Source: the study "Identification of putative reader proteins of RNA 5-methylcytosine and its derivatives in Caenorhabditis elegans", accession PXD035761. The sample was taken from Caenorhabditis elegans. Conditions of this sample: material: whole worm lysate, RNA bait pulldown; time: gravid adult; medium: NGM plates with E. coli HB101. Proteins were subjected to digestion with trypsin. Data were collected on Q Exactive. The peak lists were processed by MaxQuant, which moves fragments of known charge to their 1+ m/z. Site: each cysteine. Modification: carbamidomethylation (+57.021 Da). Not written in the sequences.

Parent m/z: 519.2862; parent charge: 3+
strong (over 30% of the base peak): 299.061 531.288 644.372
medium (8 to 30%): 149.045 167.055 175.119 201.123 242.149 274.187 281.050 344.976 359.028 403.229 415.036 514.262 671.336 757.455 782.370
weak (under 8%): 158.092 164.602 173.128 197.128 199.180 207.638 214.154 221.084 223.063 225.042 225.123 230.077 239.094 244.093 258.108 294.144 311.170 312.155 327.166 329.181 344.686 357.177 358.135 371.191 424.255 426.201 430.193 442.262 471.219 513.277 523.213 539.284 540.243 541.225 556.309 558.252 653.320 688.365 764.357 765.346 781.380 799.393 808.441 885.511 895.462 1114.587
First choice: IQSLNDQLIQEVR
Confidence: very high
Formula: C66H114N20O23 | Theoretical neutral mass: 1554.8366 Da | Bond coverage: 11 of 12 | Protein match: AMPK1_CBM domain-containing protein (CELE_F46H5.7, H2L049) | Position in protein: 422-434 | Neutral mass: 1554.837 Da
Interpreted peaks:
158.092,y1-17
173.128,int. SL-28
175.119,y1
201.123,int. SL
214.154,a2
225.123,b2-17
230.077,int. ND
242.149,b2
244.093,int. DQ
258.108,int. QE
274.187,y2
311.170,b3-18
312.155,b3-17
329.181,b3
357.177,int. DQL
358.135,int. NDQ
371.191,int. IQE
403.229,y3
424.255,b4-18
430.193,int. SLND
442.262,b4
471.219,int. LNDQ
513.277,p-18^3
514.262,y4-17
531.288,y4
539.284,b5-17
556.309,b5
644.372,y5
653.320,b6-18
671.336,b6
757.455,y6
781.380,b7-18
782.370,b7-17
799.393,b7
885.511,y7
1114.587,y9